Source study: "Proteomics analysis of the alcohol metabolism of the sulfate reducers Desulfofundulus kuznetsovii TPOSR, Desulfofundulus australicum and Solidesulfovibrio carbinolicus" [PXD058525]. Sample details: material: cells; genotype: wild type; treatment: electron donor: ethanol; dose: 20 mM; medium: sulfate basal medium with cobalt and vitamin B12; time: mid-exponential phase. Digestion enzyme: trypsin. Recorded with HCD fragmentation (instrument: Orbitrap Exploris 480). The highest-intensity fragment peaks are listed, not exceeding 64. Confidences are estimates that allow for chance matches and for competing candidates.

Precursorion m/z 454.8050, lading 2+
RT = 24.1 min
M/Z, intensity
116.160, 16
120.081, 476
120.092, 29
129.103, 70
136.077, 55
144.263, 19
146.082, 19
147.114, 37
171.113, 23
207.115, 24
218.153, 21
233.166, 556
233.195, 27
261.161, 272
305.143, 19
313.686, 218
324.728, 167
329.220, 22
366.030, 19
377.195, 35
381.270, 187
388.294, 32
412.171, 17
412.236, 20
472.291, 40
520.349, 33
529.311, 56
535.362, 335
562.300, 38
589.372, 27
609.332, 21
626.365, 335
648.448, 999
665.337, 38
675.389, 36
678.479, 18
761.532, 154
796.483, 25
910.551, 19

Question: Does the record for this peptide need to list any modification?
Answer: No, there is none to report.

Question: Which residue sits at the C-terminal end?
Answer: Lysine (K)

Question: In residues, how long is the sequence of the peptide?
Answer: Residue count: 7.

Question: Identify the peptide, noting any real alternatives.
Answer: FIIIKFK (confidence 90%)

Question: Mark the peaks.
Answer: y1 147.114, y4 535.362, y5 648.448, y5++ 324.728, y6 761.532, y6++ 381.270, b2 261.161, y1-H2O 129.103, a2 233.166, immonium F 120.081

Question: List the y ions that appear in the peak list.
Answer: y1, y4, y5 and y6.

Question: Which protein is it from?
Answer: Ribosome maturation factor RimM (rimM, A0A6N7IRK1, Desulfofundulus thermobenzoicus), residues 61 to 67.